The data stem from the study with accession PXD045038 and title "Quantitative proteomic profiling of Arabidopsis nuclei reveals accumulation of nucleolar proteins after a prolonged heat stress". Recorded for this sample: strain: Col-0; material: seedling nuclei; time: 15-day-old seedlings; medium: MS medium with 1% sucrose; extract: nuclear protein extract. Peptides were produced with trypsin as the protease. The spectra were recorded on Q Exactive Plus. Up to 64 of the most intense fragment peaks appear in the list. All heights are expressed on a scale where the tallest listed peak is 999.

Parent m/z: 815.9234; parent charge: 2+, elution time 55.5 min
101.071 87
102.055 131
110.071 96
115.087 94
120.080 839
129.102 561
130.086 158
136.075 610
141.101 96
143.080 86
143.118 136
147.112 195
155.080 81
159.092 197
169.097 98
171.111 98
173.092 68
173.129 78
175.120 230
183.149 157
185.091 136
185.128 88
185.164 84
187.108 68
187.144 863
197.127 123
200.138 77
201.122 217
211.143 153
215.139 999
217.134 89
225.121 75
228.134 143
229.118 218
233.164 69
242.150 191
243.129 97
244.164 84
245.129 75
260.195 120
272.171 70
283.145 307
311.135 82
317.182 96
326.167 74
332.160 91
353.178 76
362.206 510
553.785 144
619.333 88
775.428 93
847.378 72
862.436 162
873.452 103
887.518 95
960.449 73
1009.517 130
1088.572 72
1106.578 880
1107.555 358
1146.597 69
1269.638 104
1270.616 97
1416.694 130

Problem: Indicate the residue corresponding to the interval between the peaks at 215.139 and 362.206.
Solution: Gap of 147.067 observed, consistent with residue mass 147.068 for phenylalanine (F).

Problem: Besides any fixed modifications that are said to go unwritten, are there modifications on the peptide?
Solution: No reportable modification.

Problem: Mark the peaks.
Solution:
147.112 → y1
260.195 → y2
619.333 → y5
775.428 → y7
862.436 → y8
1009.517 → y9
1106.578 → y10
553.785 → y10++
1269.638 → y11
1416.694 → y12
215.139 → b2
362.206 → b3
129.102 → y1-H2O
130.086 → y1-NH3
1088.572 → y10-H2O
197.127 → b2-H2O
187.144 → a2
173.129 → int. VT-CO
201.122 → int. VT
217.134 → int. PF-CO
245.129 → int. PF
332.160 → int. PFS
102.055 → immonium E
120.080 → immonium F
136.075 → immonium Y

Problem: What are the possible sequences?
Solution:
1. TIFYPFSGVTEELK, near certain

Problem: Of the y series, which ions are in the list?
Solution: y1, y2, y5, y7, y8, y9, y10, y11 and y12.

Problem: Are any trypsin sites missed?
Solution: Zero missed sites.

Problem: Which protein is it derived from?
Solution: NAD(P)-binding Rossmann-fold superfamily protein (At3g20790, A0A384L043), residues 294 to 307 (not unique: other genes encoding it, 3).

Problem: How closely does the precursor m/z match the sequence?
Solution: Calculated m/z: 815.9218; error: +2.0 ppm.